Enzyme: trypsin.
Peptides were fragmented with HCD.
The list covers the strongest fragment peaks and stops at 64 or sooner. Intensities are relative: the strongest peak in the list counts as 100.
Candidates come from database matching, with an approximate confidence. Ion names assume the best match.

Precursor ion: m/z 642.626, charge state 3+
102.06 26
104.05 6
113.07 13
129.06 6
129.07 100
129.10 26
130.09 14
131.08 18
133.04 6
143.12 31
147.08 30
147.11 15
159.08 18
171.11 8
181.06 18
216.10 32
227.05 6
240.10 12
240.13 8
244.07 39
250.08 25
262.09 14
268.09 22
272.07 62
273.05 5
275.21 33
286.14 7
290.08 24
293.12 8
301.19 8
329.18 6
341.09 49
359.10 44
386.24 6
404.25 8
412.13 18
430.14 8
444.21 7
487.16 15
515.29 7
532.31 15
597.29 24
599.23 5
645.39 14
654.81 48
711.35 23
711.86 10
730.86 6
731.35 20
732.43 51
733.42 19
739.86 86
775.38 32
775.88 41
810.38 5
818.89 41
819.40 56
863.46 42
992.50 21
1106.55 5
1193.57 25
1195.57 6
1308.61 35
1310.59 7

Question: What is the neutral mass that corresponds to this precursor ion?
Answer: 1924.856 Da, obtained as 3 × (m/z − 1.00728).

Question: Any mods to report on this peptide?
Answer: Yes, carbamidomethylation on C2.

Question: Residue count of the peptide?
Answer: 17 residues long.

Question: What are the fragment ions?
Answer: 102.06 (a1); 104.05 (imm(M)); 129.07 (int AG); 129.10 (y1-H2O); 130.09 (y1-NH3); 131.08 (int SA-CO); 133.04 (imm(C(cam))); 143.12 (int GL-CO); 147.11 (y1); 159.08 (int SA); 171.11 (int GL); 216.10 (int SAG); 262.09 (a2); 272.07 (b2-H2O); 275.21 (y2); 286.14 (int GLD); 290.08 (b2); 329.18 (int SLQ); 359.10 (b3-H2O); 386.24 (y3-H2O); 404.25 (y3); 430.14 (b4-H2O); 487.16 (b5-H2O); 515.29 (y4-NH3); 532.31 (y4); 597.29 (y10^2); 645.39 (y5); 654.81 (y11^2); 711.35 (y12^2); 730.86 (y13-H2O^2); 731.35 (y13-NH3^2); 732.43 (y6); 739.86 (y13^2); 775.38 (y14^2); 810.38 (y15-NH3^2); 818.89 (y15^2); 819.40 (y15^2+i); 863.46 (y7); 992.50 (y8); 1106.55 (y9); 1193.57 (y10); 1308.61 (y11)

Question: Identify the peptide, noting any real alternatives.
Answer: EC(cam)SAGLDSNEMSLQEKK (prob. 0.99)